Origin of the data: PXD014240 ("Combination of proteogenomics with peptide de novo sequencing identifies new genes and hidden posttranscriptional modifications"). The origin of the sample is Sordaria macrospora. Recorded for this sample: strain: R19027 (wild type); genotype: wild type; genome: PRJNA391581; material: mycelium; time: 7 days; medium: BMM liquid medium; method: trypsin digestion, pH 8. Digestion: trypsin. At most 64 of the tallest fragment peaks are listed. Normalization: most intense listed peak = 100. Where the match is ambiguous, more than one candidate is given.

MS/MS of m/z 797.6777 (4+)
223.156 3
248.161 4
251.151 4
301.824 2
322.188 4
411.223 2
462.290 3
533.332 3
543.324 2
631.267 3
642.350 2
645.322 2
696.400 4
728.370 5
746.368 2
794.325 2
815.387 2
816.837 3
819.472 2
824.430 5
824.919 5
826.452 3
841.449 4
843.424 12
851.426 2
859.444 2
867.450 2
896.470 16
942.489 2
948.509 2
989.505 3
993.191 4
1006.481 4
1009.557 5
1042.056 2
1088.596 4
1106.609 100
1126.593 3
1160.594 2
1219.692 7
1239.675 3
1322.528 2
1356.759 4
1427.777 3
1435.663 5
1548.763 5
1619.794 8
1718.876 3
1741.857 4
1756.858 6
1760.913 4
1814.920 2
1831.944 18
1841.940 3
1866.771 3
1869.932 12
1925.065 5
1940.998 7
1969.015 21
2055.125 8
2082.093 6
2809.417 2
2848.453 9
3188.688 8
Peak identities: 223.156 -> int(HL-CO), 248.161 -> y2, 251.151 -> int(HL), 322.188 -> int(IAH), 411.223 -> int(PIAE), 462.290 -> y4, 533.332 -> y5, 543.324 -> b5, 642.350 -> y18^3+, 645.322 -> int(PIAEYA), 696.400 -> y6, 824.430 -> b15^2+, 843.424 -> b8, 896.470 -> y8, 1006.481 -> b9, 1009.557 -> y9, 1088.596 -> y10-H2O, 1106.609 -> y10, 1219.692 -> y11, 1356.759 -> y12, 1427.777 -> y13, 1435.663 -> b13, 1548.763 -> b14, 1760.913 -> b16, 1814.920 -> b17-NH3, 1831.944 -> b17, 1925.065 -> y18, 1940.998 -> a18, 1969.015 -> b18, 2082.093 -> b19, 2809.417 -> b26-H2O
Peptide candidates: {"VLKSDNADYKEGDLVIAHLPIAEYATLTK": "near certain, 99%"}
Share of listed intensity explained: 68%
Backbone bonds with an ion: 17 of 28
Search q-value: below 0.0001
Taxon: Sordaria macrospora
Residues whose order the peaks leave open: V1-D5, N6-D8, K10-E11, G12-D13, A22-E23, T26-L27, T28-K29